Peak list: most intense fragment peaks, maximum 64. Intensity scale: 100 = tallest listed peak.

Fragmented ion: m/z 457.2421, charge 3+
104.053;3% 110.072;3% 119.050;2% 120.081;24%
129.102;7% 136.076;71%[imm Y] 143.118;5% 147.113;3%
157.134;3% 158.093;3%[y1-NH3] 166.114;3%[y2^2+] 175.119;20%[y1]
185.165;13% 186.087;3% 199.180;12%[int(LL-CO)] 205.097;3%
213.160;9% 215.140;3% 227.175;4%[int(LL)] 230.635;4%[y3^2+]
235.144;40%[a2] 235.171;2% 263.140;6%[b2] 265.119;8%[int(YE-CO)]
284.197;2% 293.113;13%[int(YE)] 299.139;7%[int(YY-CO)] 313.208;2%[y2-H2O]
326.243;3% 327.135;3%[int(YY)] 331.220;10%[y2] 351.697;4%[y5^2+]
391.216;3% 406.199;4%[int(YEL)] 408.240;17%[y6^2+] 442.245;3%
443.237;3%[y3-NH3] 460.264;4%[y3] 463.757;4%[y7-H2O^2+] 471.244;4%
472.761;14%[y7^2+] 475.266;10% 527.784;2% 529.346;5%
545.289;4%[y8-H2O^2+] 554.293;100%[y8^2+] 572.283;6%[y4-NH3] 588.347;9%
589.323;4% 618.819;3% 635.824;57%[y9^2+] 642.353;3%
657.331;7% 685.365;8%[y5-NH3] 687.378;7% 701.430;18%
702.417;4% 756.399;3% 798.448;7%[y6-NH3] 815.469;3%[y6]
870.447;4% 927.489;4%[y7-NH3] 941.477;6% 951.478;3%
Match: VYYELLEERR
Confidence: 99%
Molecular formula: C62H96N16O19 | Error: +0.5 ppm | Matched intensity: 70% | Cleavages seen: 8 of 9 | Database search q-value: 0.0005 | Precursor neutral mass: 1368.704 Da | Residues the ladder does not order: L6-E7

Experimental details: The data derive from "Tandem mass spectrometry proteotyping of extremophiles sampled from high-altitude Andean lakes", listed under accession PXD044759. The sample: organism: unclassified Chromatiaceae bacterium; strain: isolate SS13; material: cells. Enzyme: trypsin. The measurements were made on Q Exactive HF.